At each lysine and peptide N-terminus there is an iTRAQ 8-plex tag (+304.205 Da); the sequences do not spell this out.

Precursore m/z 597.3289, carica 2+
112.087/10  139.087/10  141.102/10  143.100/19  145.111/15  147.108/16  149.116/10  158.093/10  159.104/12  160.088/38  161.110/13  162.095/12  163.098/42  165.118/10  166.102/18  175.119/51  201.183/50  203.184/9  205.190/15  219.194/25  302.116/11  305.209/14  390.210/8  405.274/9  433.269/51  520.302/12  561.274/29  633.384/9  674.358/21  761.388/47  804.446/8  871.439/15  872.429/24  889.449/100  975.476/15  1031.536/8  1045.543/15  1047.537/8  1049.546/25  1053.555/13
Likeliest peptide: QSLGNSQR
Assignment confidence: confident, 99%
Calculated monoisotopic mass: 1192.6467 Da | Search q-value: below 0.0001 | From protein: Family with sequence similarity 91 member A1 (A0A3Q1GGF2) | Taxon: Acanthochromis polyacanthus | Neutral mass: 1192.643 Da
Labelled peaks: 175.12 y1, 433.27 b1, 761.39 y7, 561.27 y5, 674.36 y6, 305.21 cleaved tag, 520.30 b2, 158.09 y1-NH3, 112.09 R-NH3 immonium, 633.38 b3, 405.27 a1, 804.45 b5, 390.21 y3

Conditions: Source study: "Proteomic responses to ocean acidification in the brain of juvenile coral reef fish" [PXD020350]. Sample origin: Acanthochromis polyacanthus. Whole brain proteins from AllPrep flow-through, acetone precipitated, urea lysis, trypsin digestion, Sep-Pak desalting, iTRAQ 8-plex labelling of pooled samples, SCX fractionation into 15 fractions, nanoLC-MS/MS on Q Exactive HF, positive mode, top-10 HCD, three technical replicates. The digest was prepared with trypsin. MS instrument: Q Exactive HF.